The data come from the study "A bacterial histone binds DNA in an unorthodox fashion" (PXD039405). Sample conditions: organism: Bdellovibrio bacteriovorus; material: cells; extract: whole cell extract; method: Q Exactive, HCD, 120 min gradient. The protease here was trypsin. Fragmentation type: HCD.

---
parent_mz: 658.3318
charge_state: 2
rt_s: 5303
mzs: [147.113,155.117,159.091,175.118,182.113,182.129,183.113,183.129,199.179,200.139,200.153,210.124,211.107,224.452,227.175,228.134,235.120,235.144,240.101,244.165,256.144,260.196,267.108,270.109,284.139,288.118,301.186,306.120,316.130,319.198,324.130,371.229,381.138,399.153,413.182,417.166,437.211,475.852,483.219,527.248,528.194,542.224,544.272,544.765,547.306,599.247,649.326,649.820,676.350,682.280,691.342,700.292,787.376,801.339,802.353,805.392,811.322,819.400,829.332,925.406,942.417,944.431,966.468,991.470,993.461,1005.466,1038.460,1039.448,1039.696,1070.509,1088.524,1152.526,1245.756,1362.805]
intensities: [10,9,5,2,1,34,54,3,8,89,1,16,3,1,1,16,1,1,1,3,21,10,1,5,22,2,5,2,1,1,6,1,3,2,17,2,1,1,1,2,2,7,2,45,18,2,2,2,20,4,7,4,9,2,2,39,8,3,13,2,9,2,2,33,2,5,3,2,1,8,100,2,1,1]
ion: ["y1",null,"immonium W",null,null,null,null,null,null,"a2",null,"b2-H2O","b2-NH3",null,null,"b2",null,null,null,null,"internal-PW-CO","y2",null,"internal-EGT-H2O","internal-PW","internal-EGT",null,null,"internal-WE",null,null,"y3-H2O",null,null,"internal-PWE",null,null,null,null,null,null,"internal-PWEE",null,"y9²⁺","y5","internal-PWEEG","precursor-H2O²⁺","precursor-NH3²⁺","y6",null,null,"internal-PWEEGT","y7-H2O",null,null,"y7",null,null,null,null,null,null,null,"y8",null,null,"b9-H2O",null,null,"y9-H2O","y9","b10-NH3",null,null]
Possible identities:
#1 QVPWEEGTEIK - 99%
PTMs: none | Formula: C59H90N14O20 | Monoisotopic mass: 1314.6456 Da | Error: +2.6 ppm | Matched intensity: 70% | Backbone bonds with an ion: 7 of 10 | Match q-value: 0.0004 | Order taken from the database: Q1-V2, G7-E9
Probable second peptide in the scan: ILGEHPGDGEFQFNEGPK [z=3] - 227.175 [b2] | 244.165 [y2] | 301.186 [y3] | 544.272 [y5] | 691.342 [y6] | 819.400 [b8] | 966.468 [y8] | 1005.466 [b10]